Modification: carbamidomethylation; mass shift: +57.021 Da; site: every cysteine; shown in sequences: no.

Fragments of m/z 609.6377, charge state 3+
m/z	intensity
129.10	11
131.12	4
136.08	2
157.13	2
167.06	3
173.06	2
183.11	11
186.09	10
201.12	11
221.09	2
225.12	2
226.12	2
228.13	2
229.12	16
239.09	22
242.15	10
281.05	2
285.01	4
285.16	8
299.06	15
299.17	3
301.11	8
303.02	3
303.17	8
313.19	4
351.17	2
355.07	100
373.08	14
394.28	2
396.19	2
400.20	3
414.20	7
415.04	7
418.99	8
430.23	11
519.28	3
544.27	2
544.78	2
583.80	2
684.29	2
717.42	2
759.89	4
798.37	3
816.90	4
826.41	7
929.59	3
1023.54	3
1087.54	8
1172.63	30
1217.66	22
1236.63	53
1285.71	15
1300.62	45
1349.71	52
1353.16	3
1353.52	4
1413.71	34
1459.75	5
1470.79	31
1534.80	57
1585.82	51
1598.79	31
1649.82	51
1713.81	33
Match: LDGQIAERPQHM(ox)IM(ox)R, probability 0.90
Modified residues: oxidation on M12 and oxidation on M14
Formula: C75H127N25O24S2
Theoretical neutral mass: 1825.8927 Da
Error: -0.8 ppm
Matched intensity: 46%
Cleavages seen: 4 of 14
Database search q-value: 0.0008
Protein match: Ribonucleoside-diphosphate reductase (SMACR_07771, A0A8S8ZNK6)
Location: 159-173
Species: Sordaria macrospora
Stretches of unproven order: G3-Q4, A6-R15
Labelled peaks: 201.12 is a2, 229.12 is b2, 299.17 is int GQI, 301.11 is int DGQ, 313.19 is int QIA, 396.19 is b4-H2O, 414.20 is b4, 519.28 is int RPQH, 1236.63 is y10-CH4SO, 1300.62 is y10, 1349.71 is y11-CH4SO, 1413.71 is y11, 1534.80 is y13-CH4SO, 1598.79 is y13, 1649.82 is y14-CH4SO, 1713.81 is y14

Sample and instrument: The sample originates from Sordaria macrospora. Experimental condition: material: mycelium; medium: biomalt maize medium (BMM), liquid; time: 3 days growth; extract: anti-TagRFP-T pulldown, in-gel tryptic digest. Proteins were digested with trypsin. Spectra from Q Exactive HF. Peaks come from MaxQuant's processed lists, in which most multiply charged fragments are given as 1+.